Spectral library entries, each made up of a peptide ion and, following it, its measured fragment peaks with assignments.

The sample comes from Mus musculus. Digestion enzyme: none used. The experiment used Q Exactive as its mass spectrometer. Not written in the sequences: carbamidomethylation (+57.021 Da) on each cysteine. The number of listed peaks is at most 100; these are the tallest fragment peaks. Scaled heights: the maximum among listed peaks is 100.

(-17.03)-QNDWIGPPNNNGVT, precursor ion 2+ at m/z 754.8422
m/z:499.193 intensity:100 id:a4
m/z:527.187 intensity:71 id:b4
m/z:159.091 intensity:65 id:W immonium
m/z:733.708 intensity:65
m/z:734.042 intensity:43
m/z:129.102 intensity:41
m/z:136.075 intensity:37
m/z:513.299 intensity:35
m/z:812.388 intensity:33 id:y8
m/z:869.411 intensity:28 id:y9
m/z:594.261 intensity:23 id:int PPNNNG
m/z:2153.057 intensity:16
m/z:733.325 intensity:15
m/z:651.282 intensity:15
m/z:120.081 intensity:15
m/z:634.255 intensity:14
m/z:716.298 intensity:14
m/z:309.155 intensity:13 id:int PPN
m/z:215.139 intensity:13
m/z:750.354 intensity:13
m/z:341.108 intensity:13 id:b3
m/z:665.335 intensity:12
m/z:734.380 intensity:12
m/z:693.328 intensity:11
m/z:577.233 intensity:10
m/z:302.112 intensity:10
m/z:617.229 intensity:10
m/z:509.177 intensity:10 id:b4-H2O
m/z:715.324 intensity:9
m/z:110.071 intensity:9
m/z:183.149 intensity:9
m/z:211.143 intensity:9
m/z:697.290 intensity:9 id:b6
m/z:187.086 intensity:9
m/z:229.154 intensity:8
m/z:1758.847 intensity:8
m/z:120.066 intensity:8 id:y1
m/z:482.164 intensity:8
m/z:1262.745 intensity:8
m/z:722.355 intensity:8
m/z:852.384 intensity:8 id:y9-NH3
m/z:1490.739 intensity:8
m/z:705.330 intensity:8
m/z:492.151 intensity:8
m/z:795.359 intensity:8 id:y8-NH3
m/z:1221.639 intensity:7
m/z:688.305 intensity:7
m/z:102.055 intensity:7 id:y1-H2O
m/z:269.112 intensity:7
m/z:156.076 intensity:7
m/z:732.338 intensity:6
m/z:226.117 intensity:6
m/z:510.160 intensity:6 id:b4-NH3
m/z:640.264 intensity:6 id:b5
m/z:648.307 intensity:6
m/z:240.134 intensity:6
m/z:423.198 intensity:6 id:int PPNN
m/z:227.102 intensity:6
m/z:612.273 intensity:6 id:a5
m/z:867.456 intensity:6
m/z:175.119 intensity:6
m/z:226.082 intensity:6 id:b2
m/z:480.220 intensity:6
m/z:201.123 intensity:6 id:y2-H2O
m/z:582.327 intensity:6
m/z:101.069 intensity:6
m/z:199.107 intensity:6
m/z:116.071 intensity:6
m/z:996.584 intensity:5
m/z:185.092 intensity:5
m/z:147.076 intensity:5
m/z:560.208 intensity:5
m/z:237.122 intensity:5
m/z:495.273 intensity:5
m/z:173.092 intensity:5
m/z:991.568 intensity:5
m/z:540.309 intensity:5
m/z:263.138 intensity:5
m/z:159.077 intensity:5
m/z:509.282 intensity:5
m/z:187.107 intensity:5
m/z:410.130 intensity:5
m/z:1789.881 intensity:4
m/z:453.282 intensity:4
m/z:366.176 intensity:4 id:int GPPN
m/z:328.215 intensity:4
m/z:147.112 intensity:4
m/z:950.462 intensity:4
m/z:676.300 intensity:4
m/z:2217.035 intensity:4
m/z:212.103 intensity:4
m/z:173.128 intensity:4
m/z:127.086 intensity:4
m/z:2016.990 intensity:4
m/z:749.381 intensity:4
m/z:728.036 intensity:4
m/z:274.117 intensity:4
m/z:1203.650 intensity:4
m/z:104.053 intensity:4
m/z:851.389 intensity:4 id:y9-H2O
Estimated probability: 99%

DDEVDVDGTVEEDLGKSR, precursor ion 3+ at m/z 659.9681
m/z:1519.719 intensity:100 id:y14
m/z:1305.626 intensity:77 id:y12
m/z:129.102 intensity:75
m/z:231.060 intensity:68 id:b2
m/z:862.404 intensity:64
m/z:1190.600 intensity:64 id:y11
m/z:933.461 intensity:61 id:y8
m/z:360.102 intensity:58 id:b3
m/z:1095.492 intensity:51
m/z:1032.529 intensity:50 id:y9
m/z:996.428 intensity:48
m/z:136.075 intensity:43
m/z:217.118 intensity:42
m/z:1618.788 intensity:41 id:y15
m/z:120.081 intensity:39
m/z:187.107 intensity:39
m/z:1731.764 intensity:37
m/z:102.055 intensity:35 id:E immonium
m/z:716.327 intensity:34
m/z:1404.693 intensity:34 id:y13
m/z:572.286 intensity:30
m/z:203.066 intensity:30 id:a2
m/z:185.055 intensity:28
m/z:201.123 intensity:27
m/z:169.133 intensity:27
m/z:804.417 intensity:27 id:y7
m/z:215.102 intensity:26
m/z:200.139 intensity:25
m/z:560.351 intensity:25 id:y5
m/z:1443.631 intensity:24
m/z:147.076 intensity:23
m/z:1487.696 intensity:22
m/z:629.298 intensity:21
m/z:1258.557 intensity:21
m/z:537.251 intensity:21
m/z:915.432 intensity:21
m/z:1067.501 intensity:20
m/z:1338.636 intensity:20
m/z:571.797 intensity:20
m/z:101.071 intensity:20
m/z:1603.733 intensity:20
m/z:440.211 intensity:19
m/z:226.118 intensity:18
m/z:130.050 intensity:18
m/z:110.072 intensity:17
m/z:228.134 intensity:17
m/z:173.128 intensity:17
m/z:183.113 intensity:16
m/z:215.138 intensity:16
m/z:229.117 intensity:15
m/z:675.380 intensity:15 id:y6
m/z:1747.825 intensity:15 id:y16
m/z:1501.706 intensity:15 id:y14-H2O
m/z:977.441 intensity:14
m/z:240.134 intensity:14
m/z:1773.742 intensity:14
m/z:854.485 intensity:13
m/z:554.245 intensity:13
m/z:447.265 intensity:13 id:y4
m/z:485.256 intensity:13
m/z:1563.755 intensity:13
m/z:300.155 intensity:13
m/z:245.076 intensity:12
m/z:1287.614 intensity:12 id:y12-H2O
m/z:891.456 intensity:12
m/z:1300.680 intensity:12
m/z:355.161 intensity:12
m/z:932.406 intensity:12
m/z:369.176 intensity:11
m/z:159.076 intensity:11
m/z:244.129 intensity:11
m/z:1600.752 intensity:11
m/z:1064.464 intensity:11
m/z:286.154 intensity:10
m/z:199.107 intensity:10
m/z:282.144 intensity:10
m/z:571.297 intensity:10
m/z:217.082 intensity:10
m/z:175.119 intensity:10 id:y1
m/z:864.398 intensity:10
m/z:357.176 intensity:10
m/z:309.154 intensity:10
m/z:147.112 intensity:10
m/z:1060.528 intensity:10
m/z:169.097 intensity:10
m/z:1315.575 intensity:10
m/z:642.345 intensity:10
m/z:1386.675 intensity:9 id:y13-H2O
m/z:783.371 intensity:9
m/z:227.101 intensity:9
m/z:229.153 intensity:9
m/z:342.093 intensity:9 id:b3-H2O
m/z:171.112 intensity:9
m/z:262.151 intensity:9 id:y2
m/z:553.301 intensity:9
m/z:470.187 intensity:9
m/z:1059.540 intensity:8
m/z:669.327 intensity:8
m/z:328.186 intensity:8
m/z:344.143 intensity:8 id:int DEV
Estimated probability: 99%

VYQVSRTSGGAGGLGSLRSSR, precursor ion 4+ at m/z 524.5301
m/z:1832.960 intensity:100 id:y19
m/z:1704.903 intensity:50 id:y18
m/z:1996.025 intensity:46 id:y20
m/z:129.102 intensity:27
m/z:1570.872 intensity:25
m/z:1605.833 intensity:24 id:y17
m/z:136.075 intensity:21 id:Y immonium
m/z:1814.938 intensity:19 id:y19-H2O
m/z:1572.851 intensity:15
m/z:143.117 intensity:14 id:int GL-CO
m/z:235.143 intensity:12 id:a2
m/z:120.081 intensity:12
m/z:611.658 intensity:10 id:y19(3+)
m/z:1399.591 intensity:9
m/z:110.071 intensity:8
m/z:263.138 intensity:8 id:b2
m/z:1977.992 intensity:7
m/z:1041.502 intensity:7
m/z:1156.511 intensity:6
m/z:770.445 intensity:6
m/z:751.311 intensity:5
m/z:201.122 intensity:5 id:int SL
m/z:1174.623 intensity:5 id:y13
m/z:171.112 intensity:5 id:int GL
m/z:101.069 intensity:4 id:Q immonium
m/z:173.128 intensity:4 id:int SL-CO
m/z:175.119 intensity:4 id:y1
m/z:102.055 intensity:4
m/z:1588.811 intensity:4 id:y17-NH3
m/z:104.053 intensity:4
m/z:989.546 intensity:4 id:y10
m/z:1261.660 intensity:4 id:y14
m/z:1270.571 intensity:4
m/z:215.138 intensity:4
m/z:1030.518 intensity:3
m/z:769.329 intensity:3
m/z:1362.703 intensity:3 id:y15
m/z:147.113 intensity:3
m/z:166.086 intensity:3
m/z:1132.561 intensity:3
m/z:157.133 intensity:3
m/z:244.091 intensity:3
m/z:804.403 intensity:3
m/z:116.070 intensity:3
m/z:518.264 intensity:3 id:b10(2+)
m/z:187.143 intensity:3
m/z:311.144 intensity:3
m/z:1245.661 intensity:3
m/z:185.164 intensity:3
m/z:187.107 intensity:3 id:int VS
m/z:917.494 intensity:3
m/z:745.397 intensity:3 id:y7-NH3
m/z:132.102 intensity:3
m/z:249.159 intensity:3
m/z:941.395 intensity:3
m/z:1356.731 intensity:3
m/z:155.081 intensity:3
m/z:725.436 intensity:3
m/z:1028.531 intensity:3
m/z:1524.859 intensity:3
m/z:259.164 intensity:3
m/z:810.346 intensity:3
m/z:197.128 intensity:3
m/z:830.413 intensity:3
m/z:226.082 intensity:2
m/z:272.159 intensity:2
m/z:199.180 intensity:2
m/z:200.138 intensity:2 id:int QV-CO
m/z:133.060 intensity:2
m/z:229.118 intensity:2
m/z:229.153 intensity:2
m/z:673.371 intensity:2
m/z:632.344 intensity:2
m/z:772.401 intensity:2
m/z:147.076 intensity:2
m/z:183.112 intensity:2 id:int SL-H2O
m/z:183.148 intensity:2
m/z:240.133 intensity:2
m/z:687.359 intensity:2
m/z:243.131 intensity:2
m/z:778.393 intensity:2
m/z:185.091 intensity:2
m/z:228.134 intensity:2 id:int QV
m/z:501.277 intensity:2
m/z:844.438 intensity:2 id:y18-NH3(2+)
m/z:517.940 intensity:2
m/z:507.274 intensity:1
m/z:734.387 intensity:1
m/z:601.323 intensity:1
m/z:279.170 intensity:1
m/z:292.129 intensity:1 id:int YQ
m/z:391.195 intensity:1 id:b3
m/z:458.754 intensity:1
m/z:771.427 intensity:1
m/z:302.149 intensity:1
m/z:684.879 intensity:1
m/z:506.225 intensity:1
m/z:1056.638 intensity:1
m/z:762.415 intensity:1 id:y7
m/z:746.380 intensity:1
Estimated probability: 99%

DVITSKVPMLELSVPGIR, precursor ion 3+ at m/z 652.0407
m/z:442.276 intensity:100 id:y4
m/z:628.376 intensity:70 id:y6
m/z:187.107 intensity:61 id:a2
m/z:1211.682 intensity:43 id:y11
m/z:215.102 intensity:41 id:b2
m/z:741.461 intensity:33 id:y7
m/z:870.504 intensity:30 id:y8
m/z:129.102 intensity:27
m/z:541.346 intensity:19 id:y5
m/z:743.429 intensity:18 id:b7
m/z:425.250 intensity:17 id:y4-NH3
m/z:120.081 intensity:17
m/z:416.249 intensity:14 id:int TSKV
m/z:1213.671 intensity:14
m/z:971.522 intensity:12 id:b9
m/z:429.266 intensity:11
m/z:529.335 intensity:11
m/z:328.187 intensity:11 id:b3
m/z:317.182 intensity:11 id:int TSK
m/z:175.119 intensity:10 id:y1
m/z:999.554 intensity:10
m/z:471.226 intensity:9 id:int PMLE
m/z:216.135 intensity:9 id:int SK
m/z:886.465 intensity:9
m/z:166.086 intensity:9
m/z:983.584 intensity:8 id:y9
m/z:335.236 intensity:8
m/z:243.133 intensity:7 id:int LE
m/z:757.427 intensity:7
m/z:136.075 intensity:7
m/z:725.418 intensity:6 id:b7-H2O
m/z:398.240 intensity:5
m/z:785.421 intensity:5
m/z:201.123 intensity:5 id:int LS
m/z:126.022 intensity:5
m/z:229.100 intensity:5 id:int PM
m/z:102.055 intensity:5 id:E immonium
m/z:429.234 intensity:5 id:b4
m/z:253.117 intensity:5
m/z:644.353 intensity:5
m/z:342.183 intensity:5 id:int PML
m/z:1626.924 intensity:5 id:y15
m/z:498.256 intensity:5 id:b5-H2O
m/z:1084.608 intensity:5 id:b10
m/z:511.323 intensity:5
m/z:1193.671 intensity:5 id:y11-H2O
m/z:2584.479 intensity:5
m/z:249.160 intensity:4
m/z:462.267 intensity:4
m/z:245.129 intensity:4
m/z:840.479 intensity:4 id:b8
m/z:197.128 intensity:4 id:int VP
m/z:1310.749 intensity:4 id:y12
m/z:155.081 intensity:4 id:int PG
m/z:584.310 intensity:4 id:int PMLEL
m/z:698.388 intensity:4
m/z:268.165 intensity:4 id:int PGI
m/z:127.086 intensity:4 id:int PG-CO
m/z:852.496 intensity:3 id:y8-H2O
m/z:478.262 intensity:3
m/z:345.224 intensity:3 id:y3
m/z:374.173 intensity:3 id:int MLE
m/z:1214.651 intensity:3
m/z:312.155 intensity:3
m/z:1181.657 intensity:3
m/z:263.138 intensity:3
m/z:460.251 intensity:3
m/z:656.384 intensity:3
m/z:1068.576 intensity:3
m/z:294.144 intensity:3
m/z:201.105 intensity:3 id:int PM-CO
m/z:110.072 intensity:3
m/z:183.149 intensity:3
m/z:225.123 intensity:3 id:int LE-H2O
m/z:337.251 intensity:3
m/z:173.128 intensity:3 id:int LS-CO
m/z:169.097 intensity:3
m/z:1370.275 intensity:3
m/z:1114.623 intensity:3 id:y10
m/z:411.222 intensity:3 id:b4-H2O
m/z:283.165 intensity:3
m/z:505.264 intensity:3
m/z:1525.879 intensity:3 id:y14
m/z:277.155 intensity:3
m/z:752.416 intensity:2
m/z:315.202 intensity:2 id:int SKV
m/z:317.225 intensity:2
m/z:115.087 intensity:2
m/z:299.173 intensity:2 id:int TSK-H2O
m/z:142.086 intensity:2
m/z:217.134 intensity:2
m/z:521.237 intensity:2
m/z:353.248 intensity:2
m/z:542.807 intensity:2 id:b10(2+)
m/z:282.181 intensity:2
m/z:297.192 intensity:2 id:int SKV-H2O
m/z:229.154 intensity:2
m/z:261.090 intensity:2
m/z:543.296 intensity:2
m/z:104.053 intensity:2 id:M immonium
Estimated probability: 99%